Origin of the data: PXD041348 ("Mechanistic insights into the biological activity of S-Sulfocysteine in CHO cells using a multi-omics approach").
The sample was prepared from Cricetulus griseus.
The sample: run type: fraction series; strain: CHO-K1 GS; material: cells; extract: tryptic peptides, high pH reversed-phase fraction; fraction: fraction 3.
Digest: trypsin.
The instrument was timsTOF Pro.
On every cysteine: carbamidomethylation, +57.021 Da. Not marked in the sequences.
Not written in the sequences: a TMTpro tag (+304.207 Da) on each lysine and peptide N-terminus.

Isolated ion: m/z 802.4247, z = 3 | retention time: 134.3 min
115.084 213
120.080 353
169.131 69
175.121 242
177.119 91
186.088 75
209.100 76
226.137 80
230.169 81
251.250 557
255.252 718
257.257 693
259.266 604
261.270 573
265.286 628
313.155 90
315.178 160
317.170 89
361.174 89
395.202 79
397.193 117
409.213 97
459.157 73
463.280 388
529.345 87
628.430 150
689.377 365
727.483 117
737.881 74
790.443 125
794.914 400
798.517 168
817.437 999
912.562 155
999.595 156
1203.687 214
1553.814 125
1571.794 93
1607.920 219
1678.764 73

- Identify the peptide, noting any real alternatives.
  #1 GTPEQPQCGFSNAVVQILR (very strong)

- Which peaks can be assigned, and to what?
  imm. F at 120.080, y1 at 175.121, b2 at 463.280, y4 at 529.345, b4 at 689.377, y6 at 727.483, y13-NH3++ at 737.881, y14++ at 794.914, y7 at 798.517, b5 at 817.437, y8 at 912.562, y9 at 999.595, y11 at 1203.687, y14-NH3 at 1571.794, b13 at 1678.764

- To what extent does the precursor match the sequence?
  Expected m/z 802.4237; deviation +1.2 ppm.